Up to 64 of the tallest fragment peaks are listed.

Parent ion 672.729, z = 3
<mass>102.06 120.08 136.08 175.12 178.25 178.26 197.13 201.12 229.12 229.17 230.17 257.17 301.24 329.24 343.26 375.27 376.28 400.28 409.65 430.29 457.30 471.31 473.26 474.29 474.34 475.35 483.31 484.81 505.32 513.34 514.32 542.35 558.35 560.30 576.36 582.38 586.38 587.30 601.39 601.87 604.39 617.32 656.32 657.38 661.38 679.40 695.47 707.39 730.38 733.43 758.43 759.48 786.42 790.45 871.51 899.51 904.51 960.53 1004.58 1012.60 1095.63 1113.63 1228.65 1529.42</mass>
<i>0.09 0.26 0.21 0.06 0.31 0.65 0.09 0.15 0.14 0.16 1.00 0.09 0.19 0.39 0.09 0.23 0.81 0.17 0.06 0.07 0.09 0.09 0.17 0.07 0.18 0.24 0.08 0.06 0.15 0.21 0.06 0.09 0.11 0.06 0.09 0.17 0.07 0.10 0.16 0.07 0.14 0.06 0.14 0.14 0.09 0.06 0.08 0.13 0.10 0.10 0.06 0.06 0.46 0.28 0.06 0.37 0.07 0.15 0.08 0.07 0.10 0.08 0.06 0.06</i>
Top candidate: [+229.1629]-LQADELITLGEEVK[+229.1629] 0.99
Modified residues: a TMT 6/10/11-plex tag on the N-terminus and a TMT 6/10/11-plex tag on K14; Explained intensity: 42%; Backbone bonds with an ion: 13 of 13; Neutral mass: 2015.165 Da; Order taken from the database: none
Matched peaks:
230.17,cleaved tag
376.28,y_1
786.42,b_5
899.51,b_6
790.45,y_5
475.35,y_2
604.39,y_3
657.38,b_4
1095.63,b_8-H2O
733.43,y_4
471.31,b_2
542.35,b_3
102.06,Imm-E
343.26,b_1
1113.63,b_8
1004.58,y_7
586.38,y_3-H2O
1012.60,b_7
758.43,a_5
871.51,a_6

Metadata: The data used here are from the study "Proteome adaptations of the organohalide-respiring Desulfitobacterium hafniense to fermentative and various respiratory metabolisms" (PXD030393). The sample was taken from Desulfitobacterium hafniense DCB-2. Conditions of this sample: strain: DCB-2; material: cells; extract: OFF-Gel peptide fraction; fraction: 01. Enzyme used for proteolysis: trypsin. Acquisition details: instrument Orbitrap Fusion Lumos, fragmentation HCD.